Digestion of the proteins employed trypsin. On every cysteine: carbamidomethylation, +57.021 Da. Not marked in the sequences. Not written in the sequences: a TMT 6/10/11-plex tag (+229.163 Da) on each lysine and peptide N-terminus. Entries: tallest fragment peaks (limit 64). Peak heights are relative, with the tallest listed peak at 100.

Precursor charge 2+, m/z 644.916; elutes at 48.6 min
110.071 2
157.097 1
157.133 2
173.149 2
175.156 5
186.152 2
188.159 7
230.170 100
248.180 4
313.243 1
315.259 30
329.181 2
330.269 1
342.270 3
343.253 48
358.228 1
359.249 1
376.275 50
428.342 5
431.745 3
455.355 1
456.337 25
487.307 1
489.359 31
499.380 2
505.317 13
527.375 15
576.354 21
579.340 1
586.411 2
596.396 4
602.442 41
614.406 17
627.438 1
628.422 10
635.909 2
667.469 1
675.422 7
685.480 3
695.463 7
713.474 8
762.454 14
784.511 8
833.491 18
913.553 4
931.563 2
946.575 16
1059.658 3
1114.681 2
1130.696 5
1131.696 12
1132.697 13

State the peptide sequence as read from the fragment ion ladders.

Charge 2+ and m/z 644.916 put the neutral mass of the precursor at 1287.817 Da.

y series, read from the C-terminus, beginning at water plus a proton (19.018):
y1 376.275: +357.257 = K(+229.16)
y2 505.317: +129.042 = E
y3 576.354: +71.037 = A
y4 675.422: +99.068 = V
y5 762.454: +87.032 = S
y6 833.491: +71.037 = A
y7 946.575: +113.084 = L/I
Mass difference, last y ion to MH+: 342.25 = L/I with the terminal +229.16

b-ion series, N-terminus onward, starting at 1.007 (a proton):
b1 343.253: +342.246 = L/I with the terminal +229.16
b2 456.337: +113.084 = L/I
b3 527.375: +71.038 = A
b4 614.406: +87.031 = S
b5 713.474: +99.068 = V
b6 784.511: +71.037 = A
b7 913.553: +129.042 = E
Gap from the last b ion to MH+ - H2O: 357.26 = K(+229.16)

So the match is IIASVAEK, and its mass works out to 1287.817 Da. These steps cannot tell L from I.

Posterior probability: 99%
Explained peaks: 230.170 -> whole tag | 376.275 -> y1 | 343.253 -> b1 | 315.259 -> a1 | 456.337 -> b2 | 576.354 -> y3 | 833.491 -> y6 | 614.406 -> b4 | 946.575 -> y7 | 527.375 -> b3 | 762.454 -> y5 | 505.317 -> y2 | 784.511 -> b6 | 713.474 -> b5 | 675.422 -> y4 | 695.463 -> b5-H2O | 428.342 -> a2 | 913.553 -> b7 | 596.396 -> b4-H2O | 685.480 -> a5 | 586.411 -> a4 | 499.380 -> a3 | 635.909 -> parent-H2O++ | 329.181 -> int ASVA | 487.307 -> y2-H2O | 359.249 -> y1-NH3